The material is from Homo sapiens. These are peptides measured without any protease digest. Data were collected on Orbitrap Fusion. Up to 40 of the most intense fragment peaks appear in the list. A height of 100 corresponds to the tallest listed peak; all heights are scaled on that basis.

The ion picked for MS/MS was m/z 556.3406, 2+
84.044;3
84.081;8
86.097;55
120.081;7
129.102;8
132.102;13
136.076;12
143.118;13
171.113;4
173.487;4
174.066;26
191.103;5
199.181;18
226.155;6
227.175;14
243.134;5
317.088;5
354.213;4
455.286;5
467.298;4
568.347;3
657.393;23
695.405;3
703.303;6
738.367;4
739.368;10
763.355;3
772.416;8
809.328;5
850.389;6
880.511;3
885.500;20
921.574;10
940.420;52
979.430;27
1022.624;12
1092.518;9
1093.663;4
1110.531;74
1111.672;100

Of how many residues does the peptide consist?
Its length is 10 residues.

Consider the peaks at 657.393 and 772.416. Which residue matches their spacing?
It works out to 115.023, which fits aspartate (D) (residue mass 115.027).

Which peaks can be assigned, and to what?
191.103	y2
657.393	y6
772.416	y7
885.500	y8
227.175	b2
455.286	b4
921.574	b8
1022.624	b9
199.181	a2
1111.672	parent
354.213	int(PKQ)
467.298	int(PKQL)
568.347	int(PKQLT)
84.044	Imm-Q-NH3
84.081	Imm-K-NH3
86.097	Imm-L/I

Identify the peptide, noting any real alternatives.
1. LLLDPKQLTA (confidence 0.99)

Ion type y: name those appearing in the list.
y2, y6, y7 and y8.

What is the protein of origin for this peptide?
TBCC domain-containing protein 1 (TBCCD1, Q9NVR7), residues 185 to 194.